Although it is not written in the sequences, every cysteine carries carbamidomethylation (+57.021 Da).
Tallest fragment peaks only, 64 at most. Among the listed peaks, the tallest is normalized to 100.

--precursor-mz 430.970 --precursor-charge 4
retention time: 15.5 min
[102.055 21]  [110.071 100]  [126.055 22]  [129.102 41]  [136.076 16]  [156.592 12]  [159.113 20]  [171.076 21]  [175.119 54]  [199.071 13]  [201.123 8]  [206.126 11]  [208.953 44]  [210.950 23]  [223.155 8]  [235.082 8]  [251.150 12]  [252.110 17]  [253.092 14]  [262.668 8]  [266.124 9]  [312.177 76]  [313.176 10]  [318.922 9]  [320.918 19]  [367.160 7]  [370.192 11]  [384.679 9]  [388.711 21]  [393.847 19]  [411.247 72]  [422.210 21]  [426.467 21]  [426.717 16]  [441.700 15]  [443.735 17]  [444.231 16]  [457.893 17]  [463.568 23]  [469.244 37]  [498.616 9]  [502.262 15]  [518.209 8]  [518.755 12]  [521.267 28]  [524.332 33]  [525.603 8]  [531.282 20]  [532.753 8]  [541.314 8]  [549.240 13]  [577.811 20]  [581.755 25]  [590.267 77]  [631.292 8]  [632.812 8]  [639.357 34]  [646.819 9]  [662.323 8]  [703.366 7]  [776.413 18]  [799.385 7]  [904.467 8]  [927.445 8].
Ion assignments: imm H 110.071, b10-H2O++ 590.267, y2+ 312.177, y3+ 411.247, y1+ 175.119, y11+++ 469.244, y5+ 639.357, y4+ 524.332, y8++ 521.267, a1+ 102.055, y6++ 388.711, precursor-H2O++++ 426.467, y9++ 577.811, y13+++ 531.282, y6+ 776.413, y7-H2O++ 443.735, internal NH 252.110, y7-NH3++ 444.231, precursor-NH3++++ 426.717, y12+++ 502.262, internal HD 253.092, b5-H2O+ 549.240, b2-H2O+ 199.071, y2++ 156.592, internal HI 251.150, y3++ 206.126, internal HQ 266.124, internal HQHD 518.209, y7+ 904.467, b6-H2O+ 662.323, b9-H2O++ 532.753, b8-H2O+ 927.445, y4++ 262.668, internal HI-CO 223.155, y11++ 703.366, b7-H2O+ 799.385
Match: ESVNHIHQHDIVHR
Certainty: 99%
PTMs: none
Molecular formula: C73H113N27O22
Calculated monoisotopic mass: 1719.8553 Da
Explained intensity: 66%
Cleavages seen: 12 of 13
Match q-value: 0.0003
Protein's organism: Homo sapiens
Order not fixed by the main ion series: N4-H5

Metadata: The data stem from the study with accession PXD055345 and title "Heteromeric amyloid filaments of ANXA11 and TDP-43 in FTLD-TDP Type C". Derived from Homo sapiens. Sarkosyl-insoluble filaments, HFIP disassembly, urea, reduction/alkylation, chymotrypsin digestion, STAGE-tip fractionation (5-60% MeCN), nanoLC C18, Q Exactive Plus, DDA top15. The sample: material: prefrontal cortex, sarkosyl-insoluble filament extract; clinical group: FTLD-TDP type C; extract: sarkosyl-insoluble, chymotrypsin digest; fraction: 2. Proteins were proteolysed with chymotrypsin. Note that the data were acquired on Q Exactive Plus with HCD fragmentation.